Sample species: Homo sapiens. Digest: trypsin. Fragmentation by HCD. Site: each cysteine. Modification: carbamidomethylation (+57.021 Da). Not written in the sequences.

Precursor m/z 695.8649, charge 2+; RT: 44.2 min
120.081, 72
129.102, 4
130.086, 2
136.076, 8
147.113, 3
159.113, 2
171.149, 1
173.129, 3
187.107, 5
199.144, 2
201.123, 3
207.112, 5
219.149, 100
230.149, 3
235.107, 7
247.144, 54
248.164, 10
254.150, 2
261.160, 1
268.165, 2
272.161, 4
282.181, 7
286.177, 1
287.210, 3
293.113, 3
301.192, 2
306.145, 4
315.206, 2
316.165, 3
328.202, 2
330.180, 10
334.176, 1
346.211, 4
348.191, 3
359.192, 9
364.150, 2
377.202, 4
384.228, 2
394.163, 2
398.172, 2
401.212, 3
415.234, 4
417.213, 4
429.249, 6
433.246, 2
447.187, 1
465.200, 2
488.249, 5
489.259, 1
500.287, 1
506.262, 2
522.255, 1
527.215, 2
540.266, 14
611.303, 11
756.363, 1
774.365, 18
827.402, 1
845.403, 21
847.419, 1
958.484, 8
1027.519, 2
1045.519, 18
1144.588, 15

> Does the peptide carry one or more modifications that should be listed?
None to report.

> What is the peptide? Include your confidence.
{"FVVSLAYAYETK": 0.99}

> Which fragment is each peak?
- 120.08: F immonium
- 129.10: y1-H2O+
- 130.09: y1-NH3+
- 136.08: Y immonium
- 147.11: y1+
- 159.11: int VS-CO
- 171.15: int VV-CO
- 173.13: int SL-CO
- 187.11: int VS
- 199.14: int VV
- 201.12: int SL
- 207.11: int AY-CO
- 219.15: a2+
- 230.15: y2-H2O+
- 235.11: int AY
- 247.14: b2+
- 254.15: int SLA-H2O
- 268.17: int VVS-H2O
- 272.16: int SLA
- 286.18: int VVS
- 293.11: int YE
- 306.15: int AYA
- 328.20: b3-H2O+
- 346.21: b3+
- 348.19: int LAY
- 359.19: y3-H2O+
- 364.15: int AYE
- 377.20: y3+
- 394.16: int YET
- 398.17: int YAY
- 415.23: b4-H2O+
- 433.25: b4+
- 465.20: int AYET
- 522.26: y4-H2O+
- 527.22: int YAYE
- 540.27: y4+
- 611.30: y5+
- 774.37: y6+
- 845.40: y7+
- 958.48: y8+
- 1045.52: y9+
- 1144.59: y10+

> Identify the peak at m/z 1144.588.
The peak at m/z 1144.588 is y10+: the last 10 residues (VSLAYAYETK), charge 1+.

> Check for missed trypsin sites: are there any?
Zero missed sites.

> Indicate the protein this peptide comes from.
G protein-coupled receptor kinase 4 (GRK4, P32298), residues 246 to 257 (not unique: other genes encoding it, 1).

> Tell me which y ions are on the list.
y1, y3, y4, y5, y6, y7, y8, y9 and y10.